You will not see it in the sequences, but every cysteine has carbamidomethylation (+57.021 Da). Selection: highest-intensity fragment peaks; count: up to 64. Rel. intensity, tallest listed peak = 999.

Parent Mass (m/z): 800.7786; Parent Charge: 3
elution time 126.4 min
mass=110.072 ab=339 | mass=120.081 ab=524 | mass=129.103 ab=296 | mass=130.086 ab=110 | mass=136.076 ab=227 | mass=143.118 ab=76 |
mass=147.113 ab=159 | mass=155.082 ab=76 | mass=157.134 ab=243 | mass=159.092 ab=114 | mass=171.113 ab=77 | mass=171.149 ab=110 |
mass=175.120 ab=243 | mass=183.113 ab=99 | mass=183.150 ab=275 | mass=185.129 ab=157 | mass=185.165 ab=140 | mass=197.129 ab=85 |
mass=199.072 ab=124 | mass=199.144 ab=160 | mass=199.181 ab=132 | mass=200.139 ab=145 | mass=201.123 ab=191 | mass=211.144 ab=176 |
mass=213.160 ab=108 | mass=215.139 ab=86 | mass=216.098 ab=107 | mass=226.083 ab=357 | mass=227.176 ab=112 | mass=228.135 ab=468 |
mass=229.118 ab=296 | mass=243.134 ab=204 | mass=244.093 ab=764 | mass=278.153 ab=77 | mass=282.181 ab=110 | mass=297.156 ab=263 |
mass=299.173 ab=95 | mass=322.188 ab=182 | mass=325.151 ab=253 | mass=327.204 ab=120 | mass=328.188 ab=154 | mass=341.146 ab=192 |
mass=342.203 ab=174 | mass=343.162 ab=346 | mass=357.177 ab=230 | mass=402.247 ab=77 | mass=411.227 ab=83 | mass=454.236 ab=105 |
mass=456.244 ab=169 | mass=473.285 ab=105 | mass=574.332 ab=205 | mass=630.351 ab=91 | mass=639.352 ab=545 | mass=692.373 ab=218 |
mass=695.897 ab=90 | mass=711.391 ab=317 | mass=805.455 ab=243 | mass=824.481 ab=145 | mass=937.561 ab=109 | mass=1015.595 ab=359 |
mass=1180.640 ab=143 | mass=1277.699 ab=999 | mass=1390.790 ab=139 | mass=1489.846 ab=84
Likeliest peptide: ENVLNLEVVLPGGELLHTAGLGR
Confidence in the match: 99%
Mods: none; Molecular formula: C106H178N30O33; Theoretical neutral mass: 2399.3173 Da; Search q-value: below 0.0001; From protein: D-lactate dehydrogenase (cytochrome) (LDHD, A0ABI7W2B1); Species: Felis catus; Neutral mass: 2399.314 Da; Order not fixed by the main ion series: E1-N2, N5-V8, G13-E14, G20-G22
Explained peaks:
y1+ +R	175.120
y4+ +GLG	402.247
y5+ +A	473.285
y6+ +T	574.332
y7+ +H	711.391
y8+ +L	824.481
y9+ +L	937.561
y12+ +GGE	1180.640
y13++ +P	639.352
y14+ +L	1390.790
y14++	695.897
y15+ +V	1489.846
b2+ +EN	244.093
b3+ +V	343.162
b4+ +L	456.244
b12+	1277.699
y13-H2O++	630.351
b2-H2O+	226.083
b3-H2O+	325.151
a2+	216.098
internal GL-CO	143.118
internal PG	155.082
internal GL	171.113
internal VV-CO	171.149
internal LP-CO	183.150
internal VL-CO	185.165
internal VV	199.144
internal LL-CO	199.181
internal LN-CO	200.139
internal EV-CO	201.123
internal LP	211.144
internal VL	213.160
internal LE-CO	215.139
internal LL	227.176
internal LN	228.135
internal EV	229.118
internal LE	243.134
internal AGLG	299.173
internal NVL	327.204
internal EVV	328.188
internal PGGE	341.146
internal LEV	342.203
internal NLE	357.177
imm H	110.072

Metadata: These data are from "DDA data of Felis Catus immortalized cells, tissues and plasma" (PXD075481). The biological source of the sample is Felis catus. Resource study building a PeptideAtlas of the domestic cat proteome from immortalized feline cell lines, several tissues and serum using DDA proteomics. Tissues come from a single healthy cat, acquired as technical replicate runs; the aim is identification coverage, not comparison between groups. Proteolytic enzyme: trypsin. Spectra from Q Exactive HF, fragmentation method HCD.